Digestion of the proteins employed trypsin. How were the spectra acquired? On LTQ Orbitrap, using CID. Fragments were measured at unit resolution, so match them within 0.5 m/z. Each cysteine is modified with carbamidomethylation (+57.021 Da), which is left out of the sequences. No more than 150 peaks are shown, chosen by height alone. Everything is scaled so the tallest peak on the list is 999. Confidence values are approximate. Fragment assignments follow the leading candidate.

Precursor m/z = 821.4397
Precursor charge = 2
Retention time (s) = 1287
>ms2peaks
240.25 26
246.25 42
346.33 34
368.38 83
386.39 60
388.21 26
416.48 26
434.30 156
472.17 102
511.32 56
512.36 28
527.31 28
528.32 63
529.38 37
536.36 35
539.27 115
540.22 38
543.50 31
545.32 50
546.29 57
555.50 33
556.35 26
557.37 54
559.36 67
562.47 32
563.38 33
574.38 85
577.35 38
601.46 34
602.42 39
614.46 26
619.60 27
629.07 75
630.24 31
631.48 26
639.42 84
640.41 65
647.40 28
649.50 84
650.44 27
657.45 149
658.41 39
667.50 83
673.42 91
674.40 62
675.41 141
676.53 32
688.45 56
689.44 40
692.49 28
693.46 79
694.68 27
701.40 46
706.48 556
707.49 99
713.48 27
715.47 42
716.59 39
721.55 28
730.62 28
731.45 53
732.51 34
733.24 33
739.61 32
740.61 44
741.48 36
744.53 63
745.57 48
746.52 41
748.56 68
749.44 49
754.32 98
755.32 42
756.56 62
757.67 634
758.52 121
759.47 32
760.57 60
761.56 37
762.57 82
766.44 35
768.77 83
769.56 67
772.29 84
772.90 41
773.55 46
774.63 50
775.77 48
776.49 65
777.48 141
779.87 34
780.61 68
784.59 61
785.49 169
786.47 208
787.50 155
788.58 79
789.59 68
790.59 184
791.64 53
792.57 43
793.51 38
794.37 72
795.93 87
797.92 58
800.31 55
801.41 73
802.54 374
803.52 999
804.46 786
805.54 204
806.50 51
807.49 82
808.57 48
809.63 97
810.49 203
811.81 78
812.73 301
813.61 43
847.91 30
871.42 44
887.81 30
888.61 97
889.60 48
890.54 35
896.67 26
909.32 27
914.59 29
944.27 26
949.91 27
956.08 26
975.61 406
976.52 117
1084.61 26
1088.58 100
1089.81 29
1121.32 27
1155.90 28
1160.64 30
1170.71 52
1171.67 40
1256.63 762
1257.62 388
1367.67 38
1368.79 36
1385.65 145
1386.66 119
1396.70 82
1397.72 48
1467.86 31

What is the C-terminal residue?
Arginine, written R.

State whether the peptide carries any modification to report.
No reportable modification.

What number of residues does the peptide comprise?
15 residues in total.

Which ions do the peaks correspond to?
246.25 y2, 472.17 y4, 559.36 y5, 673.42 y6, 801.41 y7, 888.61 y8, 975.61 y9, 1088.58 y10, 1256.63 y12, 1385.65 y13, 757.67 y14^2, 667.50 b6, 754.32 b7, 1170.71 b11, 1396.70 b13, 1467.86 b14, 871.42 y8-17, 1367.67 y13-18, 240.25 b2-17, 368.38 b3-18, 536.36 b5-18, 649.50 b6-18, 639.42 a6, 812.73 precursor-18^2, 755.32 b7+i, 889.60 y8+i, 976.52 y9+i, 1171.67 b11+i, 1257.62 y12+i, 1368.79 y13-18+i, 1386.66 y13+i, 1397.72 b13+i

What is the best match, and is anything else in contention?
KKEPAISSQNSPEAR
Match confidence: very likely
Alternative assignments: none

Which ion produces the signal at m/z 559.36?
m/z: 559.36 | Ion: y5 | Description: the last 5 residues (SPEAR), charge 1+

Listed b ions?
b6, b7, b11, b13 and b14.

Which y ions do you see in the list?
y2, y4, y5, y6, y7, y8, y9, y10, y12, y13 and y14.

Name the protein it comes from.
Transcription elongation factor A protein 1 (Tcea1, P10711), residues 90 to 104.